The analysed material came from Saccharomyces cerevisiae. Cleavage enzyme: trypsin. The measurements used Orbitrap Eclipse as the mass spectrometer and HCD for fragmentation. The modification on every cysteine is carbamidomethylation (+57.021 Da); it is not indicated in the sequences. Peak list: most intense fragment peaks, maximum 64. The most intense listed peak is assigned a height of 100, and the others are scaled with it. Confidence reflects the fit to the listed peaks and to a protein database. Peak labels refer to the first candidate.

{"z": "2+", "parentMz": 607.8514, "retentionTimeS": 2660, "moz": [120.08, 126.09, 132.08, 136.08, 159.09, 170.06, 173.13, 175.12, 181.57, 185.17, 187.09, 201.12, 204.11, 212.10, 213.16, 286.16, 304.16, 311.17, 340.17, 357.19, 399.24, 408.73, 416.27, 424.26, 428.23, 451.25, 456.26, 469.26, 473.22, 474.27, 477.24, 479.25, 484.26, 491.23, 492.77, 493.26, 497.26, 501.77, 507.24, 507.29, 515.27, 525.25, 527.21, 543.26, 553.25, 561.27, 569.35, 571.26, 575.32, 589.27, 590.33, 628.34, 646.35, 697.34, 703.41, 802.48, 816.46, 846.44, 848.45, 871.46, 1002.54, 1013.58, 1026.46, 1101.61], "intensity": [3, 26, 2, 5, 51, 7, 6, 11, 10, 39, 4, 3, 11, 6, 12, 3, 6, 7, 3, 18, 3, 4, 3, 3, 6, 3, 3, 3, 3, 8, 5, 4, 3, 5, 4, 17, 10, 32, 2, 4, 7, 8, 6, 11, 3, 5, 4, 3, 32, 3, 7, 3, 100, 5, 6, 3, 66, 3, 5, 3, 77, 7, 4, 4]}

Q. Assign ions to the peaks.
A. 175.12 is y1; 304.16 is y2; 474.27 is y3; 575.32 is y4; 646.35 is y5; 816.46 is y6; 408.73 is y6++; 1002.54 is y7; 501.77 is y7++; 1101.61 is y8; 213.16 is b2; 399.24 is b3; 569.35 is b4; 456.26 is y3-H2O; 628.34 is y5-H2O; 492.77 is y7-H2O++; 493.26 is y7-NH3++; 185.17 is a2; 286.16 is int. VW; 357.19 is int. WK[+42.0106]; 428.23 is int. WK[+42.0106]A; 126.09 is immonium K(ac)-NH3; 159.09 is immonium W

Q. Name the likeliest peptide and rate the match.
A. {"LVWK[+42.0106]ATK[+42.0106]ER": "90%"}